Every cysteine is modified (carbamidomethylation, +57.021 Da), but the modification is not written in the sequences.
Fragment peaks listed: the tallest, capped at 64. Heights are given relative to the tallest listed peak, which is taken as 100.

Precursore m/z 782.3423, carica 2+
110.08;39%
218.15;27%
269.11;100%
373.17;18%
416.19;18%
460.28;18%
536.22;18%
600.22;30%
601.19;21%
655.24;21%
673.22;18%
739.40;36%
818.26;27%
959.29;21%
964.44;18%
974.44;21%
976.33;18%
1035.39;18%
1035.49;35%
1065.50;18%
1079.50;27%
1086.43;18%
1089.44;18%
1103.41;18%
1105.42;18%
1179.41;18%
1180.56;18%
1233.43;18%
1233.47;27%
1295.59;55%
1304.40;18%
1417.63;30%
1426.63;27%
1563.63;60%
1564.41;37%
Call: HMDTDMSSAQEIAK
Estimated confidence: secure, 99%
Formula: C62H102N18O25S2 | Error: -0.3 ppm | Share of listed intensity explained: 32% | Backbone bonds with an ion: 7 of 13 | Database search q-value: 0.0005 | Stretches of unproven order: M6-Q10, I12-K14
What each peak is: 269.11 (b2); 460.28 (y4); 600.22 (b5); 1079.50 (y10); 1180.56 (y11); 1233.47 (b11); 1295.59 (y12); 1426.63 (y13)

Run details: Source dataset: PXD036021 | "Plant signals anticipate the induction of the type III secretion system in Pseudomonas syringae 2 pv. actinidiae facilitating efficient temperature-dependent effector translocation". The sample comes from Pseudomonas syringae. Conditions of this sample: material: culture supernatant (secretome); medium: hrp-inducing minimal medium (HIM). Enzymatic digestion was performed using trypsin. Note that the instrument was TripleTOF 5600.